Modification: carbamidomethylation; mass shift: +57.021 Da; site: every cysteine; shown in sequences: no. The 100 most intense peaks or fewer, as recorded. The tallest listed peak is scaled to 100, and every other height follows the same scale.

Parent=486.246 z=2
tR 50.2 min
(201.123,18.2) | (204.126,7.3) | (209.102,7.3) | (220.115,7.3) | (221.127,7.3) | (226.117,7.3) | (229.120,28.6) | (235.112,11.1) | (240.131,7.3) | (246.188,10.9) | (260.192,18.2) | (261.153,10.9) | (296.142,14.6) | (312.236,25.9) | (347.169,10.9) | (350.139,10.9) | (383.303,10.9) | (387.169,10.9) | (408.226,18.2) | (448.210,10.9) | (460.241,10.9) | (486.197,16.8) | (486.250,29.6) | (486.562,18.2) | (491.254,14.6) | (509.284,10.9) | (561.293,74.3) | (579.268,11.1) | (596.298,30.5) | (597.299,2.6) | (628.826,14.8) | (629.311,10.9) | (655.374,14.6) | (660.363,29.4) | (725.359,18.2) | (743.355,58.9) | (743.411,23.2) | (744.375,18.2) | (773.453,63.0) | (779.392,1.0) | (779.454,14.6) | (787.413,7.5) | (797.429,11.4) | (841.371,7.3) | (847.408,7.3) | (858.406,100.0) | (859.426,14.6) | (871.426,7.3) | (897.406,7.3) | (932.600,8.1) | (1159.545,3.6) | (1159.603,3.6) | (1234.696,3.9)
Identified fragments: 201.123 [a_2], 229.120 [b_2], 261.153 [y_2], 350.139 [int(DFS)], 408.226 [y_3], 486.250 [precursor++], 509.284 [y_4], 596.298 [y_5], 597.299 [y_5 iso1], 725.359 [y_6-H2O], 841.371 [y_7-NH3], 858.406 [y_7]
Shortlist:
#1 LDFSTFNK	0.95
Modifications: none | Elemental formula: C45H66N10O14 | Calculated mass: 970.4760 Da | Backbone bonds with an ion: 6 of 7 | Observed mass: 970.477 Da | Order not shown by the fragments: N7-K8

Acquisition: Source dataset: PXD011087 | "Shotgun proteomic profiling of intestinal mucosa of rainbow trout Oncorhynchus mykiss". The sample comes from Oncorhynchus mykiss. Rainbow trout were bath-exposed to Yersinia ruckeri biotype 1 (CSF007-82) or biotype 2 (A7959-11), or mock-exposed to sterile broth, and the posterior intestinal mucosa was sampled to profile proteome changes. Pools of three fish form three biological replicates per group; these runs are the information-dependent acquisition runs at 3 days post exposure. The proteins were cleaved with trypsin. Mass spectrometer used: TripleTOF 5600.